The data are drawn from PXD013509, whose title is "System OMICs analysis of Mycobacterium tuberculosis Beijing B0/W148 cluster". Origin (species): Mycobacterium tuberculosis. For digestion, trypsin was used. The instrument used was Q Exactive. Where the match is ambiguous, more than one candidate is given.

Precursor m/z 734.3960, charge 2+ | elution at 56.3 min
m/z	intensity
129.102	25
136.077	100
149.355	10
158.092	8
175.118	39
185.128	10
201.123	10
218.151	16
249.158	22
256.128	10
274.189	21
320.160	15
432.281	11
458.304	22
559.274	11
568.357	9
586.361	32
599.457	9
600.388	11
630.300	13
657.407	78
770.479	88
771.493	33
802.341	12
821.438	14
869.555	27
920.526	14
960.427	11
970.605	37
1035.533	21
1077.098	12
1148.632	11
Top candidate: VGYIDVNQFTLAK, 0.99
Formula: C68H106N16O20 | Calculated monoisotopic mass: 1466.7769 Da | Precursor error: +0.4 ppm | Intensity explained: 31% | Bond coverage: 6 of 12 | Precursor neutral mass: 1466.777 Da
Identified fragments: 218.151 y2 | 432.281 y4 | 821.438 y7 | 920.526 y8 | 1035.533 y9 | 1148.632 y10 | 320.160 b3 | 201.123 y2-NH3 | 129.102 a2 | 136.077 imm(Y)
Likely co-fragmented peptide: KTDDVAGDGTTTATVLAQALVR/3 at m/z 735.06, with 175.118 y1 | 274.189 y2 | 559.274 b5 | 657.407 y6 | 869.555 y8 | 960.427 b10 | 970.605 y9